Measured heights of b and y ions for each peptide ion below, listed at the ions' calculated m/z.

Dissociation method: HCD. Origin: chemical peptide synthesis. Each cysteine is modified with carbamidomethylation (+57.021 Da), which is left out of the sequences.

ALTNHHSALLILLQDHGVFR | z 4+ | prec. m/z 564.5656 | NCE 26
175.119 0.050 y(1) / 185.128 0.140 b(2) / 308.172 0.110 y(5)^2+ / 416.707 0.160 b(8)^2+ / 473.249 0.280 b(9)^2+ / 478.277 0.090 y(4) /
486.257 0.180 y(8)^2+ / 529.791 0.200 b(10)^2+ / 537.278 0.030 b(5) / 542.799 0.370 y(9)^2+ / 586.333 0.170 b(11)^2+ / 599.341 0.360 y(10)^2+ /
615.336 0.090 y(5) / 642.875 0.040 b(12)^2+ / 655.883 0.280 y(11)^2+ / 657.362 0.050 y(17)^3+ / 674.337 0.030 b(6) / 691.045 1.000 y(18)^3+ /
712.425 0.130 y(12)^2+ / 728.739 0.100 y(19)^3+ / 730.363 0.050 y(6) / 761.369 0.140 b(7) / 791.459 0.040 y(14)^2+ / 858.422 0.110 y(7) /
859.989 0.050 y(15)^2+ / 945.490 0.040 b(9) / 1058.574 0.040 b(10)

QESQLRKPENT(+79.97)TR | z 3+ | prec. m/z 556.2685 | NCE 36
175.119 0.520 y(1) / 258.108 0.150 b(2) / 276.167 1.000 y(2) / 345.140 0.150 b(3) / 597.803 0.090 y(9)^2+ / 705.348 0.110 y(11)^2+ /
742.384 0.140 b(6) / 797.319 0.110 y(6)

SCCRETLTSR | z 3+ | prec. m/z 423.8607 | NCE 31
175.119 0.250 y(1) / 248.070 0.080 b(2) / 262.151 0.100 y(2) / 363.199 0.460 y(3) / 431.741 0.100 y(7)^2+ / 476.283 0.220 y(4) /
511.756 1.000 y(8)^2+ / 577.330 0.110 y(5) / 591.771 0.500 y(9)^2+ / 706.373 0.030 y(6) / 794.292 0.080 b(6)

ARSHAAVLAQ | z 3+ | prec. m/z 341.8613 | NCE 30
147.076 0.160 y(1) / 218.114 0.020 y(2) / 226.622 0.090 b(4)^2+ / 262.140 0.460 b(5)^2+ / 297.659 1.000 b(6)^2+ / 347.193 0.390 b(7)^2+ /
403.735 0.030 b(8)^2+ / 452.236 0.100 b(4) / 523.274 0.050 b(5) / 594.311 0.270 b(6) / 693.379 0.220 b(7) / 806.463 0.020 b(8)

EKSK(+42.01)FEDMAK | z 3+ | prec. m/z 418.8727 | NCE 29
147.113 1.000 y(1) / 173.092 0.100 b(3)^2+ / 218.150 0.740 y(2) / 258.145 0.500 b(2) / 349.190 0.630 y(3) / 370.668 0.040 y(6)^2+ /
464.217 0.990 y(4) / 515.282 0.150 b(4) / 563.284 0.080 y(9)^2+ / 593.260 0.990 y(5) / 740.328 0.380 y(6)

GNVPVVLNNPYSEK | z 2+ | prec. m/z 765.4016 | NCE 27
147.113 0.020 y(1) / 172.072 0.360 b(2) / 271.140 0.120 b(3) / 276.155 0.020 y(2) / 363.187 0.040 y(3) / 368.193 0.030 b(4) /
467.261 0.040 b(5) / 532.275 0.010 y(9)^2+ / 566.330 0.040 b(6) / 623.304 0.110 y(5) / 630.335 1.000 y(11)^2+ / 679.414 0.020 b(7) /
679.869 0.070 y(12)^2+ / 737.346 0.060 y(6) / 851.389 0.160 y(7) / 964.473 0.230 y(8) / 1063.542 0.280 y(9) / 1162.610 0.070 y(10) /
1259.663 0.440 y(11)